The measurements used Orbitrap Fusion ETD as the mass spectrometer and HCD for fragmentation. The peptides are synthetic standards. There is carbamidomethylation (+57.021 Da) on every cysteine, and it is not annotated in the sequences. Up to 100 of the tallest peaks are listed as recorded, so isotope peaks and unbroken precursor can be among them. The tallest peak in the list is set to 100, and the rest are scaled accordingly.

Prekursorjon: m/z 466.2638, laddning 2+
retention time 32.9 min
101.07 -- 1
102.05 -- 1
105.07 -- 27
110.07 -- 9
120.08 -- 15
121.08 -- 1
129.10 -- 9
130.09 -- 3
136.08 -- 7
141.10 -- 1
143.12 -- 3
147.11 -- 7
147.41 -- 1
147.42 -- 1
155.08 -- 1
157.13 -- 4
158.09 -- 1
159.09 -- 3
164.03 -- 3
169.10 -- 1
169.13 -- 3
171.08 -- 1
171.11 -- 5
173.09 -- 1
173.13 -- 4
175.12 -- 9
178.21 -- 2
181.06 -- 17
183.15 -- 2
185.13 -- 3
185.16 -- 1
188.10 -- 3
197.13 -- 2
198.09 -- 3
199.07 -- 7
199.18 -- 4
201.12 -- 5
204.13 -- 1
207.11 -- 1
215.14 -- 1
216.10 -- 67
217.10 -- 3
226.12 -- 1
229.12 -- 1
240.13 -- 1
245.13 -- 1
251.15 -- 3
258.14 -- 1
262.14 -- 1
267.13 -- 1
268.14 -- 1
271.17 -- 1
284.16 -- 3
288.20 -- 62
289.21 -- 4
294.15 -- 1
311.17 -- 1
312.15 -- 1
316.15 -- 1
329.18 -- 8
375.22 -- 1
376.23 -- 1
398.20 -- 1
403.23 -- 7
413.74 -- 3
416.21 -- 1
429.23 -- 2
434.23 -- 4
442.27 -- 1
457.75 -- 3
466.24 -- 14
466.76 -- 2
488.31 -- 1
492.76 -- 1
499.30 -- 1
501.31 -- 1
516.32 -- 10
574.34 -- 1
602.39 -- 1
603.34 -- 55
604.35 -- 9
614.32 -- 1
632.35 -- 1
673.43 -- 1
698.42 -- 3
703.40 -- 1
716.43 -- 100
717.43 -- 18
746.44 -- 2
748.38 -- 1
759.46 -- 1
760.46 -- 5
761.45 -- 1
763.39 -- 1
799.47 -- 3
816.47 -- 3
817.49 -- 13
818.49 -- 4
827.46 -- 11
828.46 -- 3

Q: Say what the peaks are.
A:
- y6, 716.43
- b2, 216.10
- y2, 288.20
- y5, 603.34
- y6 13C, 717.43
- y7-NH3, 827.46
- y4, 516.32
- y5 13C, 604.35
- y1, 175.12
- b3, 329.18
- b2-NH3, 199.07
- y3, 403.23
- internal LS, 201.12
- y2 13C, 289.21
- internal LS-CO, 173.13
- b2-H2O, 198.09
- a2, 188.10
- y7-H2O++, 413.74
- p-NH3++, 457.75
- y6-H2O, 698.42
- b2 13C, 217.10
- y7-NH3 13C, 828.46
- internal LSLD, 429.23
- b3-H2O, 311.17
- b3-NH3, 312.15
- internal LD, 229.12
- y2-NH3, 271.17
- y1-NH3, 158.09
- Imm-Q, 101.07
- internal QLSL, 442.27
- b4, 416.21
- b4-H2O, 398.20
- internal SLD, 316.15

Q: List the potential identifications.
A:
  SQLSLDIR (0.99)